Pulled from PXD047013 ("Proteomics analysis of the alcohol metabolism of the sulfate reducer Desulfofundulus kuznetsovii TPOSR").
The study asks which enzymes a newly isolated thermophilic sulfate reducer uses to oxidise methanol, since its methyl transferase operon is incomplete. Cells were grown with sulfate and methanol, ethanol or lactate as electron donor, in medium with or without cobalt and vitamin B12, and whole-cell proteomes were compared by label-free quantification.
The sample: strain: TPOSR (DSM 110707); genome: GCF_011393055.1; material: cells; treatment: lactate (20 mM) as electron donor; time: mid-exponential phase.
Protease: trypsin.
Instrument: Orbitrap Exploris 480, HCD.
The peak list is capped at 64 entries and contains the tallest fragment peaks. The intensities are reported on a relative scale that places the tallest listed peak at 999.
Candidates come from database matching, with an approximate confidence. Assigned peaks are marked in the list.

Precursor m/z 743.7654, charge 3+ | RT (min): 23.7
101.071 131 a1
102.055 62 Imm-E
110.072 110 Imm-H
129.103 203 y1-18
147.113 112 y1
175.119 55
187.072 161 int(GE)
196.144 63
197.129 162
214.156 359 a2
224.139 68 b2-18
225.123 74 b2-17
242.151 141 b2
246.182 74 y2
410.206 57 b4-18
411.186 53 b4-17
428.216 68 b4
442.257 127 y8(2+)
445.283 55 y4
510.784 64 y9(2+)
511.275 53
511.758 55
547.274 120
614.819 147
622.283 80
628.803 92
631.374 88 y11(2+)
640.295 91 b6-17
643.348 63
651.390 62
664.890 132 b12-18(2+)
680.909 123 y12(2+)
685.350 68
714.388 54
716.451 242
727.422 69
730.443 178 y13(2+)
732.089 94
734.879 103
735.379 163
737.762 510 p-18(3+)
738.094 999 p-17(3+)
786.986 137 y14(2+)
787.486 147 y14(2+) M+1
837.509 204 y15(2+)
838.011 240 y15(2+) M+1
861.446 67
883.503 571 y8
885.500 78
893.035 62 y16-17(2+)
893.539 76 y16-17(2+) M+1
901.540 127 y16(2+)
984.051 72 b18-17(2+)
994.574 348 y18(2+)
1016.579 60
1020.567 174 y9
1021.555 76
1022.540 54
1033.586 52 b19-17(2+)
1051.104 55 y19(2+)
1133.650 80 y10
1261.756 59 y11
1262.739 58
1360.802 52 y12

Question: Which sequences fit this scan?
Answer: QLGEQTLVVKLHPNVQAQVK
Reliability: 99%

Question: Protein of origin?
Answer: Large ribosomal subunit protein bL9 (rplI, A0A1M6D412, Desulfofundulus thermosubterraneus), residues 123 to 142.